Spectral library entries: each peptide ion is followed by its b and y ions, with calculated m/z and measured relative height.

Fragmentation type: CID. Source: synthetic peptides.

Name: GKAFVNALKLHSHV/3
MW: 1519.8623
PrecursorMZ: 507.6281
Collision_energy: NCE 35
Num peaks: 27
186.12 10 b2
240.12 2 y4(2+)
255.15 3 y2
257.16 3 b3
296.66 2 y5(2+)
342.18 5 y3
344.69 2 b7(2+)
360.71 2 y6(2+)
401.23 2 b8(2+)
404.23 3 b4
417.25 2 y7(2+)
465.28 1 b9(2+)
479.24 7 y4
521.82 2 b10(2+)
559.33 14 y10(2+)
590.35 7 b11(2+)
592.32 7 y5
617.34 2 b6
632.86 44 y11(2+)
633.87 9 b12(2+)
668.38 100 y12(2+)
688.38 4 b7
702.40 11 b13(2+)
720.42 6 y6
801.46 4 b8
833.50 3 y7
1018.58 1 y9

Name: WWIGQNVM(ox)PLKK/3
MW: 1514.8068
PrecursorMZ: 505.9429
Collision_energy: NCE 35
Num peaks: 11
366.23 1 y6(2+)
373.17 15 b2
423.25 2 y7(2+)
485.34 8 y4
486.25 5 b3
487.28 3 y8(2+)
572.33 100 y10(2+)
632.38 5 y5
665.37 26 y11(2+)
685.36 45 b11(2+)
785.37 1 b6

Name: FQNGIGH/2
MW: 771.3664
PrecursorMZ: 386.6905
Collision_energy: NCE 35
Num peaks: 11
156.08 22 y1
213.10 13 y2
249.13 4 y5(2+)
276.13 65 b2
313.16 8 y6(2+)
326.18 7 y3
447.20 3 b4
497.25 100 y5
560.28 2 b5
617.30 3 b6
625.31 5 y6

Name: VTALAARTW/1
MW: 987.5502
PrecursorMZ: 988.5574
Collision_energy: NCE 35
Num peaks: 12
306.14 4 y2
385.24 4 b4
456.28 9 b5
462.25 5 y3
527.32 11 b6
533.28 7 y4
604.32 8 y5
683.42 100 b7
717.40 8 y6
784.47 41 b8
788.44 12 y7
889.49 4 y8

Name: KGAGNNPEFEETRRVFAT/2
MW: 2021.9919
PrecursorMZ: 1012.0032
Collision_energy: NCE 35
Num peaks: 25
542.27 22 b6
593.34 22 y5
628.33 7 y10(2+)
715.84 4 b13(2+)
741.37 19 y12(2+)
749.44 7 y6
768.36 37 b8
793.89 26 b14(2+)
798.39 15 y13(2+)
843.42 11 b15(2+)
850.49 41 y7
855.42 11 y14(2+)
883.93 15 y15(2+)
915.43 11 b9
916.96 26 b16(2+)
919.45 41 y16(2+)
947.96 70 y17(2+)
952.47 100 b17(2+)
979.53 37 y8
1044.47 26 b10
1173.52 37 b11
1255.64 37 y10
1274.56 7 b12
1430.67 11 b13
1481.74 15 y12

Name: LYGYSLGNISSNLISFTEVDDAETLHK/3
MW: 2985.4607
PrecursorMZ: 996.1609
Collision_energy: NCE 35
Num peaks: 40
334.18 2 b3
497.24 2 b4
498.30 4 y4
514.26 1 y9(2+)
584.27 2 b5
627.35 3 y5
629.30 3 y11(2+)
697.36 6 b6
698.38 9 y6
702.84 3 y12(2+)
746.35 11 y13(2+)
754.38 1 b7
802.89 4 y14(2+)
813.41 7 y7
859.44 1 y15(2+)
868.42 3 b8
916.46 5 y16(2+)
928.44 17 y8
959.97 16 y17(2+)
981.50 10 b9
1003.49 14 y18(2+)
1027.51 10 y9
1060.03 26 y19(2+)
1068.54 2 b10
1117.05 18 y20(2+)
1145.56 100 y21(2+)
1155.57 1 b11
1156.55 9 y10
1202.11 30 y22(2+)
1245.62 58 y23(2+)
1257.60 10 y11
1269.61 2 b12
1327.15 8 y24(2+)
1355.66 35 y25(2+)
1382.70 3 b13
1404.66 5 y12
1420.68 3 b26(2+)
1491.70 16 y13
1495.78 5 b14
1604.78 2 y14

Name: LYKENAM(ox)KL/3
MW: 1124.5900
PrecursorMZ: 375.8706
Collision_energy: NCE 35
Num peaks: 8
277.15 4 b2
360.19 4 b6(2+)
361.18 2 y6(2+)
407.23 3 y3
425.23 29 y7(2+)
478.27 2 y4
497.75 7 b8(2+)
506.76 100 y8(2+)

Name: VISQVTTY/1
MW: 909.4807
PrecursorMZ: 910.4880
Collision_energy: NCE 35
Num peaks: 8
384.18 2 y3
428.25 21 b4
483.24 5 y4
527.32 92 b5
611.30 16 y5
628.37 39 b6
698.34 25 y6
729.41 100 b7